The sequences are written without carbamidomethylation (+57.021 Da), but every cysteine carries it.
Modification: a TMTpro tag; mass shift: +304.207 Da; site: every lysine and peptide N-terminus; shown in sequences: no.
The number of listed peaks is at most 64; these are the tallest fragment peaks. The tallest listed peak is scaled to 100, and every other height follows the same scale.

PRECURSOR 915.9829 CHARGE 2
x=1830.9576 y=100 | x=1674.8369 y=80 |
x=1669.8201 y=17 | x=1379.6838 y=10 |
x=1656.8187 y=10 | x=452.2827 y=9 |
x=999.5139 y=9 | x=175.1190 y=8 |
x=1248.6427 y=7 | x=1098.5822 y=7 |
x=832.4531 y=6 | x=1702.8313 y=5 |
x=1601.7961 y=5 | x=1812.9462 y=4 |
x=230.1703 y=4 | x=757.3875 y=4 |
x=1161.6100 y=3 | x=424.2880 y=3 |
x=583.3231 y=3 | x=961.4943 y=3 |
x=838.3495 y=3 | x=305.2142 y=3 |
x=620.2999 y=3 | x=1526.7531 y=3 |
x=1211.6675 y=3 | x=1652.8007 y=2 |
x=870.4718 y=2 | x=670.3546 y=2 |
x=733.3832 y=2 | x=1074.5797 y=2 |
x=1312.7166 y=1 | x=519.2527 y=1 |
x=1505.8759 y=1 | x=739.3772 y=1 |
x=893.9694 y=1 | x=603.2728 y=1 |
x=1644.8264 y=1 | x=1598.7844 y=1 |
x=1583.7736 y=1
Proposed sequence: FMSSIEVITSQER
Confidence: very strong, 99%
Molecular formula: C73[13C]7H132N18[15N]2O26S
Theoretical neutral mass: 1829.9518 Da
Intensity explained: 58%
Taxon: Python bivittatus
Observed mass: 1829.951 Da
Fragment assignments: 175.1190 y1, 519.2527 y4, 620.2999 y5, 733.3832 y6, 832.4531 y7, 961.4943 y8, 1074.5797 y9, 1161.6100 y10, 1248.6427 y11, 1379.6838 y12, 452.2827 b1, 583.3231 b2, 670.3546 b3, 757.3875 b4, 870.4718 b5, 999.5139 b6, 1098.5822 b7, 1211.6675 b8, 1312.7166 b9, 603.2728 y5-NH3, 739.3772 b4-H2O, 424.2880 a1, 1830.9576 prec, 305.2142 cleaved tag

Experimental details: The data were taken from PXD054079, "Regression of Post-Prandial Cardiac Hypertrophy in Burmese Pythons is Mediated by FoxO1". Material from Python bivittatus was analysed. Experimental condition: material: heart ventricle tissue; mixed: pooled feeding timepoints (TMT multiplex). Proteolysis was carried out with trypsin. Which instrument? Q Exactive HF-X. Processing: isotope clusters collapsed and converted to charge 1; other peaks left as measured.